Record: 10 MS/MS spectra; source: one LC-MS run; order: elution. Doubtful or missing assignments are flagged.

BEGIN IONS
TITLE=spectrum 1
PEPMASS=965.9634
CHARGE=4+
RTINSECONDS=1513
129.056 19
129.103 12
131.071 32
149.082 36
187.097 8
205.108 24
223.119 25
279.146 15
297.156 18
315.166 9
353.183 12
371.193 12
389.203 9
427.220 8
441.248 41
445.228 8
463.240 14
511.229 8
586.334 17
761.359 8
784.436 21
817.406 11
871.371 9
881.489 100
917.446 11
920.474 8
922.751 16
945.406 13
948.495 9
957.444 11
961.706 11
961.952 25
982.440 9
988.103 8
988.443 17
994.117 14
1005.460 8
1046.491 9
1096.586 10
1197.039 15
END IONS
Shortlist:
* NRPGLSYHYAHSHLAEEEGEDKEDSQPPTPVSQR, 90%
Peak identities:
* 187.097 = y3-NH3(2+)
* 297.156 = int. VSQ-H2O
* 315.166 = int. VSQ
* 441.248 = y8(2+)
* 463.240 = b8(2+)
* 586.334 = y5
* 784.436 = y7
* 817.406 = b14(2+)
* 881.489 = y8
* 917.446 = b16(2+)
* 961.706 = precursor-NH3(4+)
* 961.952 = precursor-NH3(4+)+i
* 994.117 = b26(3+)
* 1005.460 = y18-H2O(2+)
* 1046.491 = b18(2+)
* 1096.586 = y10
* 1197.039 = b21(2+)

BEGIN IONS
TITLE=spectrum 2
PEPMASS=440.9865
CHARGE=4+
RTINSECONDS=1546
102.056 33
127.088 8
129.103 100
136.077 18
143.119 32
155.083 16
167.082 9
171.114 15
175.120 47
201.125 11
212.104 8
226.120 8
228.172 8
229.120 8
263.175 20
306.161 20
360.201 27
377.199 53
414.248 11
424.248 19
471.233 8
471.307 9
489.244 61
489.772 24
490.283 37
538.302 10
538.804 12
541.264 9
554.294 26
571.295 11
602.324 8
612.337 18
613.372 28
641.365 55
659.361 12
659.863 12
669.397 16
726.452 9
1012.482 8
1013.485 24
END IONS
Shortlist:
* ADKEPLEMARPPGPPR, 90%
Peak identities:
* 102.056 = immonium E
* 175.120 = y1
* 424.248 = y8(2+)
* 489.772 = y9(2+)
* 541.264 = b5
* 554.294 = y10(2+)
* 571.295 = b10(2+)
* 602.324 = y11-NH3(2+)
* 659.361 = y12(2+)
* 659.863 = y12(2+)+i

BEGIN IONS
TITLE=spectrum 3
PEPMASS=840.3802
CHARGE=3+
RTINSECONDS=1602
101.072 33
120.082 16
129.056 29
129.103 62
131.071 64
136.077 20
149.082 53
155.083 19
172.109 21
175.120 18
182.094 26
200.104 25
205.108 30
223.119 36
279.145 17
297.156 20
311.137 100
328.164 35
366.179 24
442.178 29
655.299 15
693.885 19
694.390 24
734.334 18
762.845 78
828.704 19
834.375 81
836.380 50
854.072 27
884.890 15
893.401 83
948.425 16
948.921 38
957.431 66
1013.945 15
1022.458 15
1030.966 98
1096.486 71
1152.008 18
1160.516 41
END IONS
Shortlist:
* QAQMFQNFGGTGGSSGSSGSGSGGGRR, 90%
Peak identities:
* 101.072 = a1
* 120.082 = immonium F
* 172.109 = a2
* 175.120 = y1
* 182.094 = b2-H2O
* 200.104 = b2
* 311.137 = b3-NH3
* 328.164 = b3
* 442.178 = b4-NH3
* 655.299 = y16(2+)
* 734.334 = b6
* 762.845 = y19(2+)
* 834.375 = precursor-H2O(3+)
* 836.380 = y20(2+)
* 884.890 = y21-NH3(2+)
* 893.401 = y21(2+)
* 948.425 = y22-H2O(2+)
* 948.921 = y22-NH3(2+)
* 957.431 = y22(2+)
* 1022.458 = y23-NH3(2+)
* 1030.966 = y23(2+)
* 1096.486 = y24(2+)
* 1152.008 = y25-NH3(2+)
* 1160.516 = y25(2+)

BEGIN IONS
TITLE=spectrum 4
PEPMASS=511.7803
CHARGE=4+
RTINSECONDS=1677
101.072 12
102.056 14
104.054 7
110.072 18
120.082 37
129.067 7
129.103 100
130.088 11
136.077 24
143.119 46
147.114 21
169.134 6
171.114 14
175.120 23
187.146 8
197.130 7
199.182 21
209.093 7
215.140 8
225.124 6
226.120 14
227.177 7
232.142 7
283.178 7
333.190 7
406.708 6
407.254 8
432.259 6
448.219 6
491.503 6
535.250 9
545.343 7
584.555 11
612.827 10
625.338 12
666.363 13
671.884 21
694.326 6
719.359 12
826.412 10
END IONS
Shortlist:
* GLSSDNKPMVNLDKLKER, 90%
Peak identities:
* 102.056 = immonium E
* 104.054 = immonium M
* 143.119 = a2
* 171.114 = b2
* 175.120 = y1
* 432.259 = y3
* 545.343 = y4
* 625.338 = y16(3+)
* 671.884 = y11(2+)

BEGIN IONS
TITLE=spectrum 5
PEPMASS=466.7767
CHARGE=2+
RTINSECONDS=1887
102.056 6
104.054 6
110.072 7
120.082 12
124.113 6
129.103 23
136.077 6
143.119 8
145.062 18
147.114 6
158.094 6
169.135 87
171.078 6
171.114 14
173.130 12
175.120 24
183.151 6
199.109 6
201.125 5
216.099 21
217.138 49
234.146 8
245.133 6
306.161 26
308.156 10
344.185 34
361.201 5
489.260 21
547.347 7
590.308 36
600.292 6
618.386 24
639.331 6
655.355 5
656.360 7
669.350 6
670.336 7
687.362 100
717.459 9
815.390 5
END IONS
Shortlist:
* SGAVASLLSK, 90%
Peak identities:
* 129.103 = y1-H2O
* 145.062 = b2
* 147.114 = y1
* 216.099 = b3
* 234.146 = y2
* 547.347 = y5
* 618.386 = y6
* 717.459 = y7

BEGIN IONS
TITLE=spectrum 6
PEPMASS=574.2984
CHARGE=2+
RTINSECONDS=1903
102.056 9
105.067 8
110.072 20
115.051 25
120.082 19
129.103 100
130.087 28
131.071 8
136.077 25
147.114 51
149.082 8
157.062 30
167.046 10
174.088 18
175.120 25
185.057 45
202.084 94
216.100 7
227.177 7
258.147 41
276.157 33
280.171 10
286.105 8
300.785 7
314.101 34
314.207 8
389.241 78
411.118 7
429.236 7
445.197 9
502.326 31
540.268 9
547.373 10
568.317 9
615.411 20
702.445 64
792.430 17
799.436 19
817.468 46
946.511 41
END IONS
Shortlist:
* SNEDSLILEK, 99%
Peak identities:
* 102.056 = immonium E
* 129.103 = y1-H2O
* 130.087 = y1-NH3
* 147.114 = y1
* 174.088 = a2
* 185.057 = b2-NH3
* 202.084 = b2
* 227.177 = int. LI
* 258.147 = y2-H2O
* 276.157 = y2
* 314.101 = b3-NH3
* 314.207 = int. SLI
* 389.241 = y3
* 429.236 = int. DSLI
* 445.197 = int. EDSL
* 502.326 = y4
* 615.411 = y5
* 702.445 = y6
* 817.468 = y7
* 946.511 = y8

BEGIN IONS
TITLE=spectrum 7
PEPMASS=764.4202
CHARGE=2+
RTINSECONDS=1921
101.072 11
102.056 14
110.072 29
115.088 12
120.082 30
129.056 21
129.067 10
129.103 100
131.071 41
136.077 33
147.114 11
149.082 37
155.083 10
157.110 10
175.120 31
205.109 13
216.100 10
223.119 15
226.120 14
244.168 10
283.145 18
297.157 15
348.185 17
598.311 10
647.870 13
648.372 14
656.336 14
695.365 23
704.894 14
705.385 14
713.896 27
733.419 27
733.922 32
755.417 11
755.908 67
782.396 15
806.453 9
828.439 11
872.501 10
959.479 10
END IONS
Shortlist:
* RQELEQALGIRNT, 90%
Peak identities:
* 101.072 = immonium Q
* 102.056 = y1-H2O
* 216.100 = y2-H2O
* 647.870 = b11(2+)
* 648.372 = b11(2+)+i
* 656.336 = b5
* 704.894 = b12(2+)
* 755.417 = precursor-H2O(2+)
* 755.908 = precursor-NH3(2+)
* 872.501 = y8

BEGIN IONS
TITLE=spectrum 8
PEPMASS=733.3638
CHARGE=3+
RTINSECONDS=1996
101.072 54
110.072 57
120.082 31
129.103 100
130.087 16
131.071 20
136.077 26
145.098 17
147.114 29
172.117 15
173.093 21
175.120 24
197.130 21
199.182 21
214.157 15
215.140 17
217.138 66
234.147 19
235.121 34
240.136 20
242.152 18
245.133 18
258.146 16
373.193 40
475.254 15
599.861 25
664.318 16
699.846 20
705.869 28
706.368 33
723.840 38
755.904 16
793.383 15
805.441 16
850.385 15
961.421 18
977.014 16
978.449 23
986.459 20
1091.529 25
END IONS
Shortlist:
* TAEGVGVWPQWQGQQPHHR, 60%
* something unlisted, 40%
Peak identities:
* 101.072 = immonium Q
* 110.072 = immonium H
* 145.098 = a2
* 173.093 = b2
* 175.120 = y1
* 699.846 = y11(2+)

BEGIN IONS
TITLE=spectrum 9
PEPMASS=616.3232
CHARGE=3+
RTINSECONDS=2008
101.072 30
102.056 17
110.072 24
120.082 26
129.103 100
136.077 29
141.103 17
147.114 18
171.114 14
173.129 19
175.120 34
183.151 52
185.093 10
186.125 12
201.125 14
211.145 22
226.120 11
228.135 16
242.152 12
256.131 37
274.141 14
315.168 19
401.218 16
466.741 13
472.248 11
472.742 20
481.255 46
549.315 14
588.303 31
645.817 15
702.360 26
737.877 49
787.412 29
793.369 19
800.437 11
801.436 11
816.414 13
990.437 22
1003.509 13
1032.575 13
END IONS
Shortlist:
* SSVVALDVDQPGANYRR, 90%
Peak identities:
* 101.072 = immonium Q
* 136.077 = immonium Y
* 175.120 = y1
* 226.120 = int. PGA
* 256.131 = b3-H2O
* 274.141 = b3
* 472.742 = y8-NH3(2+)
* 481.255 = y8(2+)
* 588.303 = y10(2+)
* 645.817 = y11(2+)
* 702.360 = y12(2+)
* 737.877 = y13(2+)
* 787.412 = y14(2+)
* 816.414 = y7-NH3

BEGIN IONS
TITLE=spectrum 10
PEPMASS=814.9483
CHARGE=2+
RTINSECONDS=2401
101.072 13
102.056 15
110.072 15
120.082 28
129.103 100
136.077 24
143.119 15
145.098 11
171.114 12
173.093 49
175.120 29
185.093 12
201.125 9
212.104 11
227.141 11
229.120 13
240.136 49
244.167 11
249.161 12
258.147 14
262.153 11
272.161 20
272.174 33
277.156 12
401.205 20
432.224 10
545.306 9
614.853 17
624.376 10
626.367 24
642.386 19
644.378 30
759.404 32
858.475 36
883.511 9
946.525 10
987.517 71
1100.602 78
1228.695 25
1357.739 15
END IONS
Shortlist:
* TAVEKLEVDVIQER, 99%
Peak identities:
* 101.072 = immonium Q
* 102.056 = immonium E
* 143.119 = int. AV-CO
* 145.098 = a2
* 171.114 = int. AV
* 173.093 = b2
* 175.120 = y1
* 201.125 = int. VE-CO
* 229.120 = int. VE
* 240.136 = int. EK-H2O
* 244.167 = a3
* 258.147 = int. EK
* 272.161 = b3
* 401.205 = b4
* 432.224 = y3
* 545.306 = y4
* 614.853 = y10(2+)
* 624.376 = b6-H2O
* 626.367 = y5-H2O
* 642.386 = b6
* 644.378 = y5
* 759.404 = y6
* 858.475 = y7
* 987.517 = y8
* 1100.602 = y9
* 1228.695 = y10
* 1357.739 = y11

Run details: The material is from Homo sapiens. The study identifies chromatin-bound proteins interacting with ARID1A, BRG1 and estrogen receptor alpha in MCF7 breast cancer cells, and with estrogen receptor alpha in ER-positive patient-derived xenografts, using RIME (rapid immunoprecipitation mass spectrometry of endogenous proteins). IgG pull-downs serve as controls, and xenograft samples were quantified by TMT-multiplexed qPLEX-RIME. DSG and formaldehyde double crosslinking, chromatin isolation, antibody immunoprecipitation with Protein A Dynabeads, on-bead trypsin digestion, C18 cleanup; non-quantitative runs on Q Exactive HF with data-dependent top-10 HCD MS2. Sample conditions: treatment: BRG1 immunoprecipitation; extract: chromatin-bound proteins (RIME); method: Q Exactive HF, data-dependent MS2, label-free. Peptides were generated by digestion with trypsin. Tandem mass spectra were obtained by HCD.